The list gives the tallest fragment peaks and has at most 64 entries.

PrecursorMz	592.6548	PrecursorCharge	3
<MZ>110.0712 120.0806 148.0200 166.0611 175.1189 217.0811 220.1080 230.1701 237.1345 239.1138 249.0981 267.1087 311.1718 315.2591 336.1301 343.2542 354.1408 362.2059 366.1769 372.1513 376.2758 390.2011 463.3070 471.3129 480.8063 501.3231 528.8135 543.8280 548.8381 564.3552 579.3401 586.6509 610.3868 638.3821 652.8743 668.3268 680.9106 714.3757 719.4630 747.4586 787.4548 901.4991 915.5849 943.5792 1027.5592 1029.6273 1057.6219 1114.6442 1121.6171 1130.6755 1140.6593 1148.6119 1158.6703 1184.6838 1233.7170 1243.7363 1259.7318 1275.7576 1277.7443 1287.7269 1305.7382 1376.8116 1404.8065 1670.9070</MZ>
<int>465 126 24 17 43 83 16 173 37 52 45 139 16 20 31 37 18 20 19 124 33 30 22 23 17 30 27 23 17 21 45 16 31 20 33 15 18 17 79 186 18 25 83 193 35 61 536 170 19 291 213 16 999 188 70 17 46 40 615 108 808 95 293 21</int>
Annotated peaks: 110.0712 (imm(H)); 120.0806 (imm(F)); 217.0811 (y2-H2O); 230.1701 (cleaved tag); 237.1345 (internal VH); 239.1138 (internal HE-CO); 249.0981 (internal HE-H2O); 267.1087 (internal HE); 311.1718 (internal PVN); 354.1408 (y3-H2O); 362.2059 (a1); 366.1769 (internal VHE); 372.1513 (y3); 390.2011 (b1); 586.6509 (parent-H2O+++); 719.4630 (a2); 747.4586 (b2); 915.5849 (a4); 943.5792 (b4); 1029.6273 (a5); 1057.6219 (b5); 1130.6755 (a6); 1140.6593 (b6-H2O); 1158.6703 (b6); 1277.7443 (a7); 1287.7269 (b7-H2O); 1305.7382 (b7); 1376.8116 (a8); 1404.8065 (b8); 1670.9070 (b10)
Putative peptide: [TMT6plex]-C[Carbamidomethyl]K[TMT6plex]PVNTFVHES [secure]
PTMs: a TMT 6/10/11-plex tag on the N-terminus, carbamidomethylation on C1 and a TMT 6/10/11-plex tag on K2; Chemical formula: C73[13C]8H128N18[15N]2O22S; Calculated monoisotopic mass: 1774.9442 Da; Error: -0.9 ppm; Share of listed intensity explained: 83%; Backbone bonds with an ion: 8 of 10; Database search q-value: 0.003; Source protein: Ribonuclease pancreatic (RNASE1, P61823); Cleavage: one end was not made by the enzyme

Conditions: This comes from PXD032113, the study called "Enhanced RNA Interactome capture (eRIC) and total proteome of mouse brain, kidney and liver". Sample species: Mus musculus. The sample: strain: C57BL/6J; genotype: wild type. The protease used was trypsin. Spectra from Orbitrap Fusion Lumos.